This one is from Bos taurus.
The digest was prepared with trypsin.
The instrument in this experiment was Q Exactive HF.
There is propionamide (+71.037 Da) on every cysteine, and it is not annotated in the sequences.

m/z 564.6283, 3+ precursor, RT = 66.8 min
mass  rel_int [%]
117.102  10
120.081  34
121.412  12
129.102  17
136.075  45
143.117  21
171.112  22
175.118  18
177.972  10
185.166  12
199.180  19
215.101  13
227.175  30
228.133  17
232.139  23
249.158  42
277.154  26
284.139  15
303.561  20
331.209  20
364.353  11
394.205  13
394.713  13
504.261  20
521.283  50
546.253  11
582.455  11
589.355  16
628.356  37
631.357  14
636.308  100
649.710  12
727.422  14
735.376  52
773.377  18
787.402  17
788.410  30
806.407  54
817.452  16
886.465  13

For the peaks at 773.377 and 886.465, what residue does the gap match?
Spacing 113.088 -> leucine or isoleucine (L/I), residue mass 113.084.

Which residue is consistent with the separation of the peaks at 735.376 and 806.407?
Here the gap is 71.031, a match for alanine (A) with its residue mass of 71.037.

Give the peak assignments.
y1+ +R 175.118
y2+ +G 232.139
y3+ +V 331.209
y4+ +W[+3.9949] 521.283
y5+ +D 636.308
y6+ +V 735.376
y7+ +A 806.407
b2+ +YI 277.154
b7+ 773.377
b8+ +L 886.465
a2+ 249.158
int GL-CO 143.117
int GL 171.112
int VD 215.101
int VQ 228.133
immonium Y 136.075

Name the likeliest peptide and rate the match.
YIVQPDGLAVDW[+3.9949]VGR
Conf.: 90%

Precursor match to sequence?
Calculated m/z 564.6299 implies an error of -2.8 ppm.

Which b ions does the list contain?
b2, b7 and b8.